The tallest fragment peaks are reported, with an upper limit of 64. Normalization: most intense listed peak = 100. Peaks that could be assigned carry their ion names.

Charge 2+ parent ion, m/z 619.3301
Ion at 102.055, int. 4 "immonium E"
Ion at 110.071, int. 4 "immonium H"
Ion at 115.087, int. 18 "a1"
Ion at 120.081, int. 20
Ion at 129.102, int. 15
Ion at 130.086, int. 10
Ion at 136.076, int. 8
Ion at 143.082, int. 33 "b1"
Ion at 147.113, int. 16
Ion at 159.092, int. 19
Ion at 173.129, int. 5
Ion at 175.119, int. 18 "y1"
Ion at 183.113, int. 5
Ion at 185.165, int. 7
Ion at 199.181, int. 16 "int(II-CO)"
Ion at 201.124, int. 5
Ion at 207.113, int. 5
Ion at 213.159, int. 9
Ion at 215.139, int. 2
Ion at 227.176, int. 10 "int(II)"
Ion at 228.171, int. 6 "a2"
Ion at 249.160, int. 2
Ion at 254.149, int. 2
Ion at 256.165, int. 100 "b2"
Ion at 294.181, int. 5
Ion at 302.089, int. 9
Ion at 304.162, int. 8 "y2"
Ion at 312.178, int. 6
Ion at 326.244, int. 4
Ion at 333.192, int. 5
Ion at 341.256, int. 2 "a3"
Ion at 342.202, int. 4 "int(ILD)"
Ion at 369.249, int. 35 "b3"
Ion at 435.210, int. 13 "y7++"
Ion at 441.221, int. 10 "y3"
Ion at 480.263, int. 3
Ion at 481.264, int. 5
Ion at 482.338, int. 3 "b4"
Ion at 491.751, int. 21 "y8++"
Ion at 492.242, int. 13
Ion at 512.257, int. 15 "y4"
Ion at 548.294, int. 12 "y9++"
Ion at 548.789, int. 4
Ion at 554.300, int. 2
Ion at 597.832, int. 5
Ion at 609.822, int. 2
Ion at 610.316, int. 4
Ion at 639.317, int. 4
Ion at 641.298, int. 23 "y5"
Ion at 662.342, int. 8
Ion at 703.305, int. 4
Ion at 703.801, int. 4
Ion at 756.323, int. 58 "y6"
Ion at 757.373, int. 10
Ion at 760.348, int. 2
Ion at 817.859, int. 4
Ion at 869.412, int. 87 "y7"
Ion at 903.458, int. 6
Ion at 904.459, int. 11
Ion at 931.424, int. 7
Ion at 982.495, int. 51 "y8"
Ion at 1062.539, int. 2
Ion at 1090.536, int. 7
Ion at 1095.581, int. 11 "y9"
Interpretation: (carb)-VIILDEAHER
How sure: 80%
Neutral mass: 1236.646 Da

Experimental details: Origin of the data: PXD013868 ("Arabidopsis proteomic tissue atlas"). Sample: Arabidopsis thaliana. Sample conditions: strain: Columbia-0; genotype: wild type. Digest: trypsin. Setup: Q Exactive HF, HCD.